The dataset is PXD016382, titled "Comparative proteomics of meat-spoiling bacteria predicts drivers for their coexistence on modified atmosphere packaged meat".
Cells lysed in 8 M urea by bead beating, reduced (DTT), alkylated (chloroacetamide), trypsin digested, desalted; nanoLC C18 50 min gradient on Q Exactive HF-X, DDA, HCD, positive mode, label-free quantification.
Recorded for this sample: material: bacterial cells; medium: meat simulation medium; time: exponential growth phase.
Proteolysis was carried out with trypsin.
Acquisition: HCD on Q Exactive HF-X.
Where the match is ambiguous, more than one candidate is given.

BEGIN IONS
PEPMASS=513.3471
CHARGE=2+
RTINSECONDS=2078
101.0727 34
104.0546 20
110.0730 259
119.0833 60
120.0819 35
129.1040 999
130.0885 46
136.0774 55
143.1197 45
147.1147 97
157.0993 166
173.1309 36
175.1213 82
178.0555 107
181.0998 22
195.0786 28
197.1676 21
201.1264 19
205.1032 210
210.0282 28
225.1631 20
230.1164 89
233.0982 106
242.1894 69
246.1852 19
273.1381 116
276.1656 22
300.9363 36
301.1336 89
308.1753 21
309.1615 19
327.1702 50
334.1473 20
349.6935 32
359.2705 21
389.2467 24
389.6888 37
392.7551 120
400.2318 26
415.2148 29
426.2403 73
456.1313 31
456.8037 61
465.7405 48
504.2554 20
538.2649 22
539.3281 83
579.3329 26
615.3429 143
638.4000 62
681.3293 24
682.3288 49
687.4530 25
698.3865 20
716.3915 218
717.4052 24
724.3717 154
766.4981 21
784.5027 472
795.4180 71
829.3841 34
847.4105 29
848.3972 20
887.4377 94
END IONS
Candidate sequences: {"IKPTQVLVK": "99%"}
Formula: C48H88N12O12
Theoretical neutral mass: 1024.6645 Da
Error: +14.8 ppm
Explained intensity: 39%
Bonds covered: 6 of 8
Stretches of unproven order: T4-V6
Fragment matches:
* 101.0727 = Q immonium
* 129.1040 = y1-H2O
* 130.0885 = y1-NH3
* 147.1147 = y1
* 225.1631 = b2-NH3
* 242.1894 = b2
* 246.1852 = y2
* 276.1656 = b5-NH3++
* 359.2705 = y3
* 392.7551 = y7++
* 456.8037 = y8++
* 687.4530 = y6
* 766.4981 = y7-H2O
* 784.5027 = y7